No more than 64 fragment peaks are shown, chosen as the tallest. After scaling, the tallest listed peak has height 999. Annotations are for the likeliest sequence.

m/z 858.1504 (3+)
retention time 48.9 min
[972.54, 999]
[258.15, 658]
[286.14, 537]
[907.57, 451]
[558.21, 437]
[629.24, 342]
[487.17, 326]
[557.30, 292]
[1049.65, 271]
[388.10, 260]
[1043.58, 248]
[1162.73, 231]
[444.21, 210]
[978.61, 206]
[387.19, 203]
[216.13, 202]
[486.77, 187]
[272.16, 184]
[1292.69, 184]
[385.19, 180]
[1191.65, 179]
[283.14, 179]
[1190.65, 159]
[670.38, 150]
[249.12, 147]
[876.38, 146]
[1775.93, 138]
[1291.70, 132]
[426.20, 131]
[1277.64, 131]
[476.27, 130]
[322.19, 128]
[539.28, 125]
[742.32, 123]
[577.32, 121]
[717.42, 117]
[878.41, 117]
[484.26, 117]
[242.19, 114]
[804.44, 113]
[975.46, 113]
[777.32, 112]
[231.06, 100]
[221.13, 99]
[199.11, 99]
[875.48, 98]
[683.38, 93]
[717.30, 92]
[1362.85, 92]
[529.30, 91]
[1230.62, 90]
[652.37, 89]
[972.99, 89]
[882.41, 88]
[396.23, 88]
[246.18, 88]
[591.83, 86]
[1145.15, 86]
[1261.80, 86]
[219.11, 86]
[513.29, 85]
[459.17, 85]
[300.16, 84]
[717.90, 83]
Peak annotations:
246.18  y2 +VK
476.27  y4 +TE
577.32  y5 +T
875.48  y8 +ANL
972.54  y9 +P
486.77  y9^2
1043.58  y10 +A
1190.65  y11 +F
1291.70  y12 +T
286.14  b2 +(+57.02)-VE
387.19  b3 +T
444.21  b4 +G
557.30  b5 +I
670.38  b6 +L
591.83  b11^2
513.29  y10-H2O^2
426.20  b4-H2O
539.28  b5-H2O
652.37  b6-H2O
683.38  b13-NH3^2
258.15  a2
529.30  a5
219.11  FA internal
221.13  TF-CO internal
242.19  LK internal
249.12  TF internal
272.16  TGI internal
283.14  PAN internal
385.19  PGMV internal
396.23  PANL internal
484.26  PGMVV internal
1191.65  y11+i
Best hit: (+57.02)-VETGILKPGMVVTFAPANLTTEVK
How sure: 0.70
Measured neutral mass: 2571.429 Da

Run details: The protein sample was treated with trypsin for digestion. Run on Q Exactive HF.